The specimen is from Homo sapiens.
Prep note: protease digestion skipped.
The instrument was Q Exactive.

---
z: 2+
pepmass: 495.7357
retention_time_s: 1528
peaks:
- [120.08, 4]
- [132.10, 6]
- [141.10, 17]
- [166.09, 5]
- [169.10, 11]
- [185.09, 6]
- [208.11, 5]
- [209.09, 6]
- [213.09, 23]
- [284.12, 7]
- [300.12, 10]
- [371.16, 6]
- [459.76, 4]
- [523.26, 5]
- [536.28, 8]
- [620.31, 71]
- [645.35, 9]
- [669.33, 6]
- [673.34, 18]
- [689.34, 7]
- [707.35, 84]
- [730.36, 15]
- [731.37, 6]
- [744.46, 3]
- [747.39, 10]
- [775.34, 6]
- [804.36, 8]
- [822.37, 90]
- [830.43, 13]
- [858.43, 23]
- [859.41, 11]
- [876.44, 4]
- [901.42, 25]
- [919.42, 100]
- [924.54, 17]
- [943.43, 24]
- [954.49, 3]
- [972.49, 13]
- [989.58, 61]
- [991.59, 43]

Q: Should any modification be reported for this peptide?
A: No, none to report.

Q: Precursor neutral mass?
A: 989.457 Da, which is the difference m/z − 1.00728 multiplied by 2.

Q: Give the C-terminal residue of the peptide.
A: F = phenylalanine.

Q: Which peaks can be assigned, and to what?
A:
* 166.09 = y1+ +F
* 523.26 = y4+ +NRS
* 620.31 = y5+ +P
* 707.35 = y6+ +S
* 822.37 = y7+ +D
* 919.42 = y8+ +P
* 169.10 = b2+ +AP
* 284.12 = b3+ +D
* 371.16 = b4+ +S
* 804.36 = y7-H2O+
* 901.42 = y8-H2O+
* 141.10 = a2+
* 185.09 = int(SP)
* 213.09 = int(PD)
* 300.12 = int(PDS)
* 120.08 = immonium F

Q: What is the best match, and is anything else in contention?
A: APDSPNRSF 0.99

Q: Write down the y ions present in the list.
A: y1, y4, y5, y6, y7 and y8.